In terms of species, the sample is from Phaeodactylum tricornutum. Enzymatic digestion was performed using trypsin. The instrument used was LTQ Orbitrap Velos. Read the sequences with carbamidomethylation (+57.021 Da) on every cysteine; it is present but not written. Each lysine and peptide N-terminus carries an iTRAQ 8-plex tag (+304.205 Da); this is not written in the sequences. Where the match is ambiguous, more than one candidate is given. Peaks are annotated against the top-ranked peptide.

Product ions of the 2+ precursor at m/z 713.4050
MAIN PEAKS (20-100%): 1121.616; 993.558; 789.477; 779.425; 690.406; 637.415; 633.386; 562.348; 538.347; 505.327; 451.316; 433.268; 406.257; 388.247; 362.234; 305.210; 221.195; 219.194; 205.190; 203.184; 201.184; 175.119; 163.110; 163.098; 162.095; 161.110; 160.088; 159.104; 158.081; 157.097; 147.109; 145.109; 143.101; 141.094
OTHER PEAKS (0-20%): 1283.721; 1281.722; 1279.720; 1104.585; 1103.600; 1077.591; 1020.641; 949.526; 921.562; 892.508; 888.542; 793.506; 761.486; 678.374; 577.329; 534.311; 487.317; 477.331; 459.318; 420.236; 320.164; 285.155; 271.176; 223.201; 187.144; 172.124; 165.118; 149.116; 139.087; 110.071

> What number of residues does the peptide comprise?
The peptide has 10 residues.

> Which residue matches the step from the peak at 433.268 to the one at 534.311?
The residue matching the gap of 101.043 is threonine (T), residue mass 101.048.

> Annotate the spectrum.
175.12 y_1; 271.18 y_2-NH3; 305.21 intact tag; 433.27 b_1; 534.31 b_2; 577.33 y_5; 678.37 y_6; 779.43 y_7; 892.51 y_8; 993.56 y_9

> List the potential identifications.
QTITTTSTLR
ID confidence: almost certain

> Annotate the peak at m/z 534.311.
You are looking at b_2 at m/z 534.311, which corresponds to the first 2 residues (QT), charge 1+.

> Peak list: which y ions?
y1, y5, y6, y7, y8 and y9.

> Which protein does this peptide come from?
Nucleotide exchange factor SIL1 (PTTT1_LOCUS52205, A0A8J9X915), residues 324 to 333.

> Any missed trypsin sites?
Missed sites: 0.